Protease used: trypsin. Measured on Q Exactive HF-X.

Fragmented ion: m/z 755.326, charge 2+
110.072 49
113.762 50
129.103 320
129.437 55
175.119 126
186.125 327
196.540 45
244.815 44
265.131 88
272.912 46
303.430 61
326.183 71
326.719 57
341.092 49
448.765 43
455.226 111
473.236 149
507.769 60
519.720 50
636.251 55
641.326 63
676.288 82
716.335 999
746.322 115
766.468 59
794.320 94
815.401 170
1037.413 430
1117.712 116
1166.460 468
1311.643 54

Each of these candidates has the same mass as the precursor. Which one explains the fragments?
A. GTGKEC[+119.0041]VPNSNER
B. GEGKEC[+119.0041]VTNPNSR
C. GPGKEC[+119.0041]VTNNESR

Choice A (GTGKEC[+119.0041]VPNSNER).

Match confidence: probable
Matched peaks: 716.335 y6, 1166.460 y9, 1037.413 y8, 186.125 GK internal, 815.401 y7, 473.236 b5, 175.119 y1, 746.322 p-H2O++, 455.226 b5-H2O, 794.320 b7, 676.288 y11++, 326.183 b4-H2O